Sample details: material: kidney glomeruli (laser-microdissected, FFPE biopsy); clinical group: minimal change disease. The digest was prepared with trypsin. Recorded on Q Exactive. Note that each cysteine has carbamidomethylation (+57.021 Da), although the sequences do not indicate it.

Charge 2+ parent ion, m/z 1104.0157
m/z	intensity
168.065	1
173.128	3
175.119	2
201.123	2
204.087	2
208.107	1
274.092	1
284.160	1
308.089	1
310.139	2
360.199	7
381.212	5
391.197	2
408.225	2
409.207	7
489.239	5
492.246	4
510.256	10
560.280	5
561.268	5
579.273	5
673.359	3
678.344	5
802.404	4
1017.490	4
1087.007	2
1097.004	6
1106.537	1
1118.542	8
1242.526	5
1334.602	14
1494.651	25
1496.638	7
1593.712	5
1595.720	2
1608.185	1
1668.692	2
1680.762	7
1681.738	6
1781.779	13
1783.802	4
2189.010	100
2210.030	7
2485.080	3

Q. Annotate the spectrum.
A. 175.119 y1 +R | 360.199 y3 +GQ | 489.239 y4 +E | 560.280 y5 +A | 673.359 y6 +L | 802.404 y7 +E | 1017.490 y9 +SQ | 1118.542 y10 +T | 1334.602 y12 +SE | 1494.651 y13 +C | 1593.712 y14 +V | 1680.762 y15 +S | 1781.779 y16 +T | 208.107 b2-H2O | 310.139 b3-NH3 | 408.225 b4-H2O | 409.207 b4-NH3 | 510.256 b5-NH3

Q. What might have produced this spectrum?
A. QPTVTSVCSETSQELAEGQR
ID confidence: firm

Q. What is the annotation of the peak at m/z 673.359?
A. The ion at m/z 673.359 is y6, corresponding to the last 6 residues (LAEGQR), charge 1+.

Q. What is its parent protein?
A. PDZ and LIM domain protein 5 (PDLIM5, Q96HC4), residues 206 to 225.

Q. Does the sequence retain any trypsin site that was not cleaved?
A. Missed sites: 0.

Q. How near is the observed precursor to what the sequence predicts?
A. Theoretical m/z = 1104.0159, thus error = -0.2 ppm.